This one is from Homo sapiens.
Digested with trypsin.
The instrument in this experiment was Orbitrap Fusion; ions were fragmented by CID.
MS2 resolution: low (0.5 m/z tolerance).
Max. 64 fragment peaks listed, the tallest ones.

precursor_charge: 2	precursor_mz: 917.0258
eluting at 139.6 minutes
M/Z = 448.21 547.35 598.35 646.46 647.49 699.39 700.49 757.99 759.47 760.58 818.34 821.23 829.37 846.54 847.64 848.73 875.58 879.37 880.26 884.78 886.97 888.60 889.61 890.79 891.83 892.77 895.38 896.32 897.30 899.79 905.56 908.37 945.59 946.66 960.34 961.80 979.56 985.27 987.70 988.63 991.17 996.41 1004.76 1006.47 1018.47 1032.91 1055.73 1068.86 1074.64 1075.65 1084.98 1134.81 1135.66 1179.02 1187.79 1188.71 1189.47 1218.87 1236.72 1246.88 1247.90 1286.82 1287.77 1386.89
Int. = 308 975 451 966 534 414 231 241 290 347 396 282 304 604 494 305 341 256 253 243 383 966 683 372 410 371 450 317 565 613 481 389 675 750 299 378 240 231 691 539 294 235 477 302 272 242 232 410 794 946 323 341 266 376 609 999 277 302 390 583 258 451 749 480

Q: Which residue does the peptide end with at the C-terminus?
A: R (arginine).

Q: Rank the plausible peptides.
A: (+229.16)-SMVVIEVFTPVVQR
Conf.: 0.99
Also possible: -

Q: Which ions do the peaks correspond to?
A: 547.35 b3 | 646.46 b4 | 888.60 b6 | 1074.64 y9 | 987.70 b7 | 889.61 b6 13C | 945.59 y8 | 1187.79 y10 | 846.54 y7 | 988.63 b7 13C | 647.49 b4 13C | 598.35 y5 | 1286.82 y11 | 699.39 y6 | 908.37 precursor-H2O 2+ | 448.21 b2 | 759.47 b5 | 700.49 y6 13C

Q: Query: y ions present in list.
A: y5, y6, y7, y8, y9, y10 and y11.

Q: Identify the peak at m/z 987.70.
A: At m/z 987.70 the ion is b7, which denotes the first 7 residues (SMVVIEV), charge 1+.

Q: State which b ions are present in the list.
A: b2, b3, b4, b5, b6 and b7.

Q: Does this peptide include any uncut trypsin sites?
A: None.